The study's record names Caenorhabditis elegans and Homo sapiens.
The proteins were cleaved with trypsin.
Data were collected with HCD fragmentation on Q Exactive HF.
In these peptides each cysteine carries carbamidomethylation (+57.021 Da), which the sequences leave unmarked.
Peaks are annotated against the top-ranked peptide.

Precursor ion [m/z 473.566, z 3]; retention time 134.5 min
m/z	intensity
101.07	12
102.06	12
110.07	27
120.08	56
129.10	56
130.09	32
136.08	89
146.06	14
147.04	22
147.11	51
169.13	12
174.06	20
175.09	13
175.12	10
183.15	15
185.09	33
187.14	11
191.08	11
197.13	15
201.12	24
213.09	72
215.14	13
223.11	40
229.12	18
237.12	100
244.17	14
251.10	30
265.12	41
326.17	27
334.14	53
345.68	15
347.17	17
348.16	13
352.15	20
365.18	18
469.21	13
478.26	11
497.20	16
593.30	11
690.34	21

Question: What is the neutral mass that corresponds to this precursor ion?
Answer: The neutral mass is 1417.676 Da, from (m/z − 1.00728) × 3.

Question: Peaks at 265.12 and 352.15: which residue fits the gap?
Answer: Taking the difference yields 87.03, in agreement with serine (S), residue mass 87.03.

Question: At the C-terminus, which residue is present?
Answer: K, lysine.

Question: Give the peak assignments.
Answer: y1 147.11, y2 365.18, y3 478.26, y4 593.30, y5 690.34, y5 2+ 345.68, b2 265.12, b3 352.15, y1-H2O 129.10, y1-NH3 130.09, y2-H2O 347.17, y2-NH3 348.16, b3-H2O 334.14, b4-H2O 497.20, a2 237.12, internal-PD-CO 185.09, internal-LT-CO 187.14, internal-LT-H2O 197.13, internal-DL-CO 201.12, internal-PD 213.09, internal-LT 215.14, internal-YS-CO 223.11, internal-DL 229.12, internal-YS 251.10, internal-PDL 326.17, immonium Y 136.08

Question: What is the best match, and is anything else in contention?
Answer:
  TYSYLTPDLW[+31.9898]K	probable